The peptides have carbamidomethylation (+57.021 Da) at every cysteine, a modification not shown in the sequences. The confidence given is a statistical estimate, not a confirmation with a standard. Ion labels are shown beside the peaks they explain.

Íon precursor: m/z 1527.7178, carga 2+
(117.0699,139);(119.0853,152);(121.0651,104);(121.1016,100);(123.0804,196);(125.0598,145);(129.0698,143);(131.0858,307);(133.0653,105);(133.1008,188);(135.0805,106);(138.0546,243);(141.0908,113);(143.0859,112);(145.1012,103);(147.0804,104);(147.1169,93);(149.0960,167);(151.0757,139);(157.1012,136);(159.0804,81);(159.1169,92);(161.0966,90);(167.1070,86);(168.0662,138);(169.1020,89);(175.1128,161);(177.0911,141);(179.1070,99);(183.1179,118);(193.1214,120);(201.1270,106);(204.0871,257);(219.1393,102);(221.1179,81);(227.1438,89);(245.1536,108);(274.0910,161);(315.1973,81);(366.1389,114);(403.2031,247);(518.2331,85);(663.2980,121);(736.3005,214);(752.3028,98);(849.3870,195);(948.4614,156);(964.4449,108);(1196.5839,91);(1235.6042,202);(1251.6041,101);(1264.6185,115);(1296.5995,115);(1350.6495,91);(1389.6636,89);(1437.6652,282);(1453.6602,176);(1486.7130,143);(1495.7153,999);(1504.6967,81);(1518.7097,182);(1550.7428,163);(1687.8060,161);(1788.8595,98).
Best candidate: no peptide assigned
Measured neutral mass: 3053.421 Da

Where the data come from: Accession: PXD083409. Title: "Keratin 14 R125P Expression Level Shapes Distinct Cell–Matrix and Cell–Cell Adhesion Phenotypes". Species sampled: Homo sapiens. Sample details: material: integrin adhesion complexes from keratinocytes; time: 72 h culture; extract: DTBP-crosslinked integrin adhesion complex isolation, in-gel trypsin digestion. Proteolysis: trypsin. The instrument used was Q Exactive HF.